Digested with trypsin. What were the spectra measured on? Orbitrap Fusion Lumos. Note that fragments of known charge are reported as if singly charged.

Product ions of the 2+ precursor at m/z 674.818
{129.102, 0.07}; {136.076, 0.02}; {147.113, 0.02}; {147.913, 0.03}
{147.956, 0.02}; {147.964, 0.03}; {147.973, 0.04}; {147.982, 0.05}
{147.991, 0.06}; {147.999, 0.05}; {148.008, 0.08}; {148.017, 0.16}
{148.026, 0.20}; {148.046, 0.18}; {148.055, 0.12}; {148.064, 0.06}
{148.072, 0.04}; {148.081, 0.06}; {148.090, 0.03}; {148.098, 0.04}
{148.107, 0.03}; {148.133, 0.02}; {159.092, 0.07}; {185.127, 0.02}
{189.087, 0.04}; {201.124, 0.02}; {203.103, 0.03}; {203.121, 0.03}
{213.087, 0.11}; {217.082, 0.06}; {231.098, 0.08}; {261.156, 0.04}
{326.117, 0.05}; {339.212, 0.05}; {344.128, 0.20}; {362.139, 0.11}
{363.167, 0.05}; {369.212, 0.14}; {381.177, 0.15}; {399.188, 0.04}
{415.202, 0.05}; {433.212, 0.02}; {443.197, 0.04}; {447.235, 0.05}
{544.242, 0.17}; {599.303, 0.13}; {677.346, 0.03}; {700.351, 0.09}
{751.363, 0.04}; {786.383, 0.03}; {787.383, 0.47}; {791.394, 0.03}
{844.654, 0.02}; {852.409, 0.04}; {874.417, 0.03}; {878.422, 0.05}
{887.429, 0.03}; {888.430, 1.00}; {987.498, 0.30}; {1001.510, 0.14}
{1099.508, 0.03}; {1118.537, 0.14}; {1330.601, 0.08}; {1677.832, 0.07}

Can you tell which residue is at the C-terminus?
Arginine, symbol R.

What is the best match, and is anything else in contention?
{"ETMVTSTTEPSR[Label:13C(6)15N(4)]": "99%"}

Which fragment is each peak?
- 888.430: y8
- 787.383: y7
- 987.498: y9
- 344.128: b3-H2O
- 544.242: b5-H2O
- 1118.537: y10
- 369.212: y3
- 599.303: y5
- 213.087: b2-H2O
- 362.139: b3
- 700.351: y6
- 231.098: b2
- 189.087: int TS
- 443.197: b4-H2O
- 203.103: a2
- 185.127: y1
- 433.212: int TMVT
- 201.124: int VT

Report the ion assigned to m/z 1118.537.
The ion y10 accounts for m/z 1118.537: the last 10 residues (MVTSTTEPSR), charge 1+.

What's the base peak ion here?
m/z 888.430 is due to y8, that is, the last 8 residues (TSTTEPSR), charge 1+.